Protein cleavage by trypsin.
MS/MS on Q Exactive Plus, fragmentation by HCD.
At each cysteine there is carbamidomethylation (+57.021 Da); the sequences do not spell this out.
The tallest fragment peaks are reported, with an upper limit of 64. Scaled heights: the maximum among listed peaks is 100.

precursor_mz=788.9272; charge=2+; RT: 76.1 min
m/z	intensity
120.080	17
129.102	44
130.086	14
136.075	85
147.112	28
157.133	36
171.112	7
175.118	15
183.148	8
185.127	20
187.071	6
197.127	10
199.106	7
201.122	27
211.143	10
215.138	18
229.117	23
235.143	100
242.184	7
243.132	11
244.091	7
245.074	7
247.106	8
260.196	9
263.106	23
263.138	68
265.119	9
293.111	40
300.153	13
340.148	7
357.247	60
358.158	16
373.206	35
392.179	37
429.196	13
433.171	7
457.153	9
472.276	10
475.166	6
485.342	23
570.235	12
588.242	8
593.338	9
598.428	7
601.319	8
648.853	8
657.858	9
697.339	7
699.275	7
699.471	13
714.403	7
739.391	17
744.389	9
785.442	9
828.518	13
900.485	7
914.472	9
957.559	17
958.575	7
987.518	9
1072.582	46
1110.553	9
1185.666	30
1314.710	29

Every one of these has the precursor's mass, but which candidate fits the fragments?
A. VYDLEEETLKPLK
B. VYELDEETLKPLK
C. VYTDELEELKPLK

Best fit: B

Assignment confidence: almost certain
Fragment matches: 235.143: a2, 136.075: imm. Y, 263.138: b2, 357.247: y3, 1072.582: y9, 129.102: y1-H2O, 293.111: int(YE), 392.179: b3, 1185.666: y10, 1314.710: y11, 147.112: y1, 201.122: int(LD-CO), 485.342: y4, 229.117: int(LD), 215.138: int(TL), 957.559: y8, 739.391: y12++, 358.158: int(ELD), 130.086: y1-NH3, 828.518: y7, 699.471: y6, 243.132: int(EL), 197.127: int(TL-H2O), 211.143: int(PL), 472.276: int(ETLK), 265.119: int(YE-CO), 657.858: y11++, 260.196: y2, 593.338: y10++, 183.148: int(PL-CO), 648.853: y11-H2O++, 242.184: y2-H2O, 598.428: y5, 245.074: int(DE), 340.148: int(ELD-H2O), 475.166: int(DEET)